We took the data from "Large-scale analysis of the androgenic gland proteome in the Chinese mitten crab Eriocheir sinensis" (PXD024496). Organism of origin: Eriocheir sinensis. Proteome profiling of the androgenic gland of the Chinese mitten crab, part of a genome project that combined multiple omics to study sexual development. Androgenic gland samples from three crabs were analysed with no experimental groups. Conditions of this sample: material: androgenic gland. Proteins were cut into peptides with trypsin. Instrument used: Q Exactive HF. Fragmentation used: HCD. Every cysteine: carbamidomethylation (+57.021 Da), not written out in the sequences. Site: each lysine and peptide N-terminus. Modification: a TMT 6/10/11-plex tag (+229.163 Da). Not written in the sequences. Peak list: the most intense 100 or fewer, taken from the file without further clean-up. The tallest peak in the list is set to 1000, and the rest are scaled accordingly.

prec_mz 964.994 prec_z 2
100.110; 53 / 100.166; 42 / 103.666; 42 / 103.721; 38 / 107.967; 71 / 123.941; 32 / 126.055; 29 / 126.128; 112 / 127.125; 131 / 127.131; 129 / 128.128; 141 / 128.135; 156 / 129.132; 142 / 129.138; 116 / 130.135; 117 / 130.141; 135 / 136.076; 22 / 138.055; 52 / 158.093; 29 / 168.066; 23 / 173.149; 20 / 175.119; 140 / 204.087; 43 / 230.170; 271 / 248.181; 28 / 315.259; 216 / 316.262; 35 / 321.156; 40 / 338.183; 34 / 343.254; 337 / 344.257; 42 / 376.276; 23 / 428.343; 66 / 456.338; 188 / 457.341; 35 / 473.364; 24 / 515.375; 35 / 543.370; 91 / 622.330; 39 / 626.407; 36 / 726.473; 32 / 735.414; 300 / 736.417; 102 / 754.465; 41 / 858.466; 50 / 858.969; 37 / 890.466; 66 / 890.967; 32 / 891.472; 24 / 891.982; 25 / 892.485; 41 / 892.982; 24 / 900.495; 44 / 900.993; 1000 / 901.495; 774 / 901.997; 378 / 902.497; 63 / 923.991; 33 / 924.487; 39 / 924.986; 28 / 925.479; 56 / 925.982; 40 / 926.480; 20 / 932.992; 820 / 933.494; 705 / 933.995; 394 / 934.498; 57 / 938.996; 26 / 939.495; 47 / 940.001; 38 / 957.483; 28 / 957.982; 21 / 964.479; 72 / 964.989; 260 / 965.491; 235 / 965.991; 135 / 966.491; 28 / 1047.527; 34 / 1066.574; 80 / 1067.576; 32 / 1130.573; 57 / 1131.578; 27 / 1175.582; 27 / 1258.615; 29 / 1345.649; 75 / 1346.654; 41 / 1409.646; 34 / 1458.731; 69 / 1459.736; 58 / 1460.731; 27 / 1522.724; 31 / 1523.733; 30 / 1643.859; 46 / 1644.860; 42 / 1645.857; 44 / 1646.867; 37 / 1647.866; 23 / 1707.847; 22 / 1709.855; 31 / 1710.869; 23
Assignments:
- 126.128: tag reporter
- 127.125: tag reporter
- 127.131: tag reporter
- 128.128: tag reporter
- 128.135: tag reporter
- 129.132: tag reporter
- 129.138: tag reporter
- 130.135: tag reporter
- 130.141: tag reporter
- 136.076: imm(Y)
- 158.093: y1-NH3
- 175.119: y1
- 230.170: tag ion
- 315.259: a1
- 316.262: a1 13C
- 321.156: y2-NH3
- 338.183: y2
- 343.254: b1
- 344.257: b1 13C
- 428.343: a2
- 456.338: b2
- 457.341: b2 13C
- 515.375: a3
- 543.370: b3
- 622.330: y5
- 626.407: b4-CH4SO
- 735.414: y6
- 736.417: y6 13C
- 754.465: b5-CH4SO
- 901.495: b6-CH4SO
- 902.497: b6-CH4SO 13C
- 932.992: prec-CH4SO^2
- 933.494: prec-CH4SO^2 13C
- 933.995: prec-CH4SO^2 13C2
- 934.498: prec-CH4SO^2 13C3
- 964.989: prec^2
- 965.491: prec^2 13C
- 965.991: prec^2 13C2
- 966.491: prec^2 13C3
- 1047.527: y10-CH4SO
- 1130.573: b9-CH4SO
- 1131.578: b9-CH4SO 13C
- 1175.582: y11-CH4SO
- 1409.646: y13-CH4SO
- 1522.724: y14-CH4SO
- 1523.733: y14-CH4SO 13C
Best match: IISM[+15.9949]QM[+15.9949]GGDLGQVYR
Reliability: 0.99
Mods: oxidation on M4 and oxidation on M6
Calculated monoisotopic mass: 1927.9699 Da
Explained intensity: 67%
From protein: Arginine kinase (Q9NH48)
Residues: 230-244
Measured neutral mass: 1927.973 Da
Residues the ladder does not order: M4-D9, G11-V13